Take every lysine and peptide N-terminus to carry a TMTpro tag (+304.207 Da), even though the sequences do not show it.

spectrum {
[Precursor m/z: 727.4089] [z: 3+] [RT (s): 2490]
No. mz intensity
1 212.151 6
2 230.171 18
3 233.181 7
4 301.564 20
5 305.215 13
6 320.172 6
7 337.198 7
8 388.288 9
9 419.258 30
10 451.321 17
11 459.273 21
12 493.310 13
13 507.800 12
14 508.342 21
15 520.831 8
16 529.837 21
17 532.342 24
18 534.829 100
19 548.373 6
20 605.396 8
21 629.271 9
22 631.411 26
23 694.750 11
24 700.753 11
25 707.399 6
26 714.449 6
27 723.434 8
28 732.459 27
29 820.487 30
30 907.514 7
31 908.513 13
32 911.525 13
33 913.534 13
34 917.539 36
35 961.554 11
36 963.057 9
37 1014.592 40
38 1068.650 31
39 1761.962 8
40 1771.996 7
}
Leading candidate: NIVTPRT(+79.97)PPPSQGK
Confidence: 99%
Lower-ranked matches: none in contention
Formula: C81[13C]14H161N22[15N]4O29P | Mass error: +1.7 ppm | Cleavages seen: 11 of 13 | Protein: Myelin basic protein (Mbp, P04370) | Residues: 223-236 | Measured neutral mass: 2179.205 Da | Residues whose order the peaks leave open: P5-R6, S11-Q12
Annotation: 305.215 (whole tag) | 419.258 (b1) | 451.321 (y1) | 459.273 (y6²⁺) | 493.310 (b6²⁺) | 507.800 (y7²⁺) | 508.342 (y2) | 532.342 (b2) | 534.829 (b7-H3PO4²⁺) | 631.411 (b3) | 694.750 (precursor-H3PO4³⁺) | 714.449 (b4-H2O) | 723.434 (y4) | 732.459 (b4) | 820.487 (y5) | 917.539 (y6) | 1014.592 (y7) | 1068.650 (b7-H3PO4) | 1761.962 (y13)

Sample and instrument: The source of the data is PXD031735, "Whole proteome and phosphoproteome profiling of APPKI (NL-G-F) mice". The sample comes from Mus musculus. Recorded for this sample: material: brain. The proteins had been digested by trypsin. The measurements used Q Exactive HF as the mass spectrometer and HCD for fragmentation.